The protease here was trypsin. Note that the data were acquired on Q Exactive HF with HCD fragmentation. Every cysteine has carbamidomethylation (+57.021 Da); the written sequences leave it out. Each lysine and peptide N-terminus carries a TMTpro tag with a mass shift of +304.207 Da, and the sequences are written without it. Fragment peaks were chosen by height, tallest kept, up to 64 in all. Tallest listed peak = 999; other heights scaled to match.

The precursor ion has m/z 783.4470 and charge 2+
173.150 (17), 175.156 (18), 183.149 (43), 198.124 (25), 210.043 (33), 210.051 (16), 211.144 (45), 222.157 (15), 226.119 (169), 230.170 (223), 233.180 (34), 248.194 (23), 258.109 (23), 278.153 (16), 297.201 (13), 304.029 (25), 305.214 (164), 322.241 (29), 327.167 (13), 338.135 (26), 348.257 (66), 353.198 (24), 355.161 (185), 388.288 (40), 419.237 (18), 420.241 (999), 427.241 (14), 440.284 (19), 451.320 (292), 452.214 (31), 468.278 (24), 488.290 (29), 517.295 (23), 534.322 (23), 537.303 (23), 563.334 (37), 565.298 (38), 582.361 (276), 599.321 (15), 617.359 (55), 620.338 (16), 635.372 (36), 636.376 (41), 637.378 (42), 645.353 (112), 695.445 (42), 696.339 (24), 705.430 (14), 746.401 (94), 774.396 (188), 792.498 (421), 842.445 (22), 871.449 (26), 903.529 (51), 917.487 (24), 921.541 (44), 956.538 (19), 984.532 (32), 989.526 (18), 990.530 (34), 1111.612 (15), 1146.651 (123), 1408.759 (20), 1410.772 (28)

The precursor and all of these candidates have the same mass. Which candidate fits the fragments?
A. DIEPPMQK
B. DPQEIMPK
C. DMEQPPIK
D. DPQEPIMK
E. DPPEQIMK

Answer: D
Matched ions (b and y): 4 for A, 8 for B, 3 for C, 12 for D and 8 for E.

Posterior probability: 0.99
Assignments: 420.241 is b1, 792.498 is y4, 451.320 is y1, 582.361 is y2, 774.396 is b4, 355.161 is internal PQE, 226.119 is internal PQ, 305.214 is whole tag, 1146.651 is y7, 645.353 is b3, 746.401 is a4, 617.359 is a3, 903.529 is y5-H2O, 211.144 is internal PI, 921.541 is y5, 183.149 is internal PI-CO, 695.445 is y3, 565.298 is internal PQEPI, 984.532 is b6, 452.214 is internal PQEP, 871.449 is b5, 198.124 is internal PQ-CO, 696.339 is internal PQEPIM, 517.295 is b2, 258.109 is internal QE, 956.538 is a6